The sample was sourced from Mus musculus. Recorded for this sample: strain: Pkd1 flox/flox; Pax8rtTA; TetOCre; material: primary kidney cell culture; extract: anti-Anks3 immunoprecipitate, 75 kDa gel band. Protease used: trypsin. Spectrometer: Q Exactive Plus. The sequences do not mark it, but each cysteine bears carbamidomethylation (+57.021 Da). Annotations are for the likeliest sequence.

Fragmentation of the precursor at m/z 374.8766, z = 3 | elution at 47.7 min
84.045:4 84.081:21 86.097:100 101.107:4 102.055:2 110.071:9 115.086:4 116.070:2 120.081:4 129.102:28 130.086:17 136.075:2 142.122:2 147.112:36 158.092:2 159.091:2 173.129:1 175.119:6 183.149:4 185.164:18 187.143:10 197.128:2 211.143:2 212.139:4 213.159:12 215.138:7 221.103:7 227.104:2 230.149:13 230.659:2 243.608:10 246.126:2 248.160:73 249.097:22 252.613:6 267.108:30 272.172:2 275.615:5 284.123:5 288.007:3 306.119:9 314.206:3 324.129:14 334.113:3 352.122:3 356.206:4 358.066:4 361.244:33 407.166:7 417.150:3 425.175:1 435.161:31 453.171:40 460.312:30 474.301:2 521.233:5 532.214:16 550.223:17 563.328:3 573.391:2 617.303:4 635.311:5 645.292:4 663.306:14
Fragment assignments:
y1 147.112
y2 248.160
y3 361.244
y4 460.312
y4++ 230.659
y5 573.391
b2 267.108
b3 324.129
b4 453.171
b5 550.223
b5++ 275.615
b6 663.306
y1-H2O 129.102
y1-NH3 130.086
y2-H2O 230.149
y2-NH3++ 116.070
b2-H2O 249.097
b3-H2O 306.119
b4-H2O 435.161
b5-H2O 532.214
b6-H2O 645.292
a1 102.055
a4 425.175
a6 635.311
int. PL-CO 183.149
int. LV-CO 185.164
int. IT-CO 187.143
int. IT-H2O 197.128
int. PL 211.143
int. LV 213.159
int. IT 215.138
int. EP 227.104
int. GEP 284.123
int. VIT 314.206
imm E-H2O 84.045
imm K-NH3 84.081
imm L/I 86.097
imm K 101.107
imm H 110.071
Leading candidate: EHGEPLVITK (0.99)
Mods: none; Calculated monoisotopic mass: 1121.6081 Da; Precursor mass error: -0.1 ppm; Bond coverage: 8 of 9; Precursor neutral mass: 1121.608 Da